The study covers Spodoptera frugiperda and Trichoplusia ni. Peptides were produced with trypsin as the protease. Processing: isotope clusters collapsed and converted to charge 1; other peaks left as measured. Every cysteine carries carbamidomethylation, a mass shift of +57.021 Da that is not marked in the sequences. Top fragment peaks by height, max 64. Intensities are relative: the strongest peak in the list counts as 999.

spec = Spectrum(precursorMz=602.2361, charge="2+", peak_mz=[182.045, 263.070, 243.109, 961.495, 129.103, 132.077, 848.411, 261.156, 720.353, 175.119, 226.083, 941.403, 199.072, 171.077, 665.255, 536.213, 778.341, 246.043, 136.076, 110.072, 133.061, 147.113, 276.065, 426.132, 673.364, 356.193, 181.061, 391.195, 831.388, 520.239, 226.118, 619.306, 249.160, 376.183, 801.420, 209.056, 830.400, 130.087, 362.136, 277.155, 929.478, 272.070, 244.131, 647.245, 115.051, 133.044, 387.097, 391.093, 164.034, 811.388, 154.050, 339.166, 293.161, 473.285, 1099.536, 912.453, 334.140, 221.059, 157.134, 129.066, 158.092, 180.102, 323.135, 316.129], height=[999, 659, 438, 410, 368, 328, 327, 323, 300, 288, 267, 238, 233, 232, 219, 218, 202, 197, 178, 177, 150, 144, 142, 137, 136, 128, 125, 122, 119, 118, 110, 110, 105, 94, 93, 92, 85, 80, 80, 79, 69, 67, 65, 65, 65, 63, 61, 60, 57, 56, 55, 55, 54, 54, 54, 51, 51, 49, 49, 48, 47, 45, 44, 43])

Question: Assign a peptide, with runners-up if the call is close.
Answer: DM(+15.99)YLECDNK 99%

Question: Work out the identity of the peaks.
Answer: 147.113 [y1]; 261.156 [y2]; 376.183 [y3]; 536.213 [y4]; 665.255 [y5]; 778.341 [y6]; 941.403 [y7]; 263.070 [b2]; 426.132 [b3]; 129.103 [y1-H2O]; 130.087 [y1-NH3]; 244.131 [y2-NH3]; 647.245 [y5-H2O]; 199.072 [b2-CH4SO]; 362.136 [b3-CH4SO]; 133.044 [imm C(cam)]; 136.076 [imm Y]

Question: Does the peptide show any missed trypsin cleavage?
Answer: Missed cleavages: none.

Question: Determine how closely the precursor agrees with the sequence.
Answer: The calculated m/z comes out at 602.2365, for an error of -0.6 ppm.

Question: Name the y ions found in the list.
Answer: y1, y2, y3, y4, y5, y6 and y7.

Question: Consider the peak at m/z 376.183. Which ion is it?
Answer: Peak at m/z 376.183, assigned y3: the last 3 residues (DNK), charge 1+.